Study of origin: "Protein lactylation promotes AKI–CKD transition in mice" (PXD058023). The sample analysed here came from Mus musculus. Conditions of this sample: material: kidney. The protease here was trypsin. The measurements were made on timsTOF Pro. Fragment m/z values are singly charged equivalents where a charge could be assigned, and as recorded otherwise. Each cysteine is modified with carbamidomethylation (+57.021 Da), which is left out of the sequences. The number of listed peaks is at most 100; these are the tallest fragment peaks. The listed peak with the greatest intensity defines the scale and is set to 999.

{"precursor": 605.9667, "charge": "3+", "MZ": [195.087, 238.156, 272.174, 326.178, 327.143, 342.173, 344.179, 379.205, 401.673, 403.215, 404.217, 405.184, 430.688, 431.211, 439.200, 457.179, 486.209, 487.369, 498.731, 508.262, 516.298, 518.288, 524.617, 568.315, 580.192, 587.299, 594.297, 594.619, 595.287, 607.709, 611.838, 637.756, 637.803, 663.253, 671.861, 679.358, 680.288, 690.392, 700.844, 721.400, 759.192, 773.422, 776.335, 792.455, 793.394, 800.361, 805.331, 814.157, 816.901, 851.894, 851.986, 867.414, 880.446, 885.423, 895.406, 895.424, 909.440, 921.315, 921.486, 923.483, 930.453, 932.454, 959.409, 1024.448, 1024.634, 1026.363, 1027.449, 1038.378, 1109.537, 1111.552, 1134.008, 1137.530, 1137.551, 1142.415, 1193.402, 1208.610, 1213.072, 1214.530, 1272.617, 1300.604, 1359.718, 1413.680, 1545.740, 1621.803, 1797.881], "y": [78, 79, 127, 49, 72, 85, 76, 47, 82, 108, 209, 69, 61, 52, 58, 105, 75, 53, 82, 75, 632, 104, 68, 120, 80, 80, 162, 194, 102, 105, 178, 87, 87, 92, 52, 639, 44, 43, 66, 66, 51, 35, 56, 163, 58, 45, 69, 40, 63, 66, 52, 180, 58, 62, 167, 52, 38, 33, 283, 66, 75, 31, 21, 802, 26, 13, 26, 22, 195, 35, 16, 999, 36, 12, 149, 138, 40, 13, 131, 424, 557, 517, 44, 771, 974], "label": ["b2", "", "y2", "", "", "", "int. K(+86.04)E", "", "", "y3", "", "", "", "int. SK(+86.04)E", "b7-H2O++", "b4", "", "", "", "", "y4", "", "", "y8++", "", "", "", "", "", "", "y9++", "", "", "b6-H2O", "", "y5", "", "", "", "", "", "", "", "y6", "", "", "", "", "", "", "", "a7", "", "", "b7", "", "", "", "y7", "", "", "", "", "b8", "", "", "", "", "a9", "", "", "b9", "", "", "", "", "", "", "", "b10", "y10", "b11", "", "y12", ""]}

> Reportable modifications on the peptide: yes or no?
Yes, specifically hydroxyisobutyrylation on K7.

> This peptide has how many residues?
14 residues.

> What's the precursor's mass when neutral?
Neutral mass: 1814.878 Da; formula: (m/z − 1.00728) × 3.

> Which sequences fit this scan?
GHFDHSK(+86.04)ELYIMPR (90%)

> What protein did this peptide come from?
Surfeit locus protein 1 (Surf1, P09925), residues 131 to 144.

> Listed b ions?
b2, b4, b7, b8, b9, b10 and b11.

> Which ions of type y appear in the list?
y2, y3, y4, y5, y6, y7, y8, y9, y10 and y12.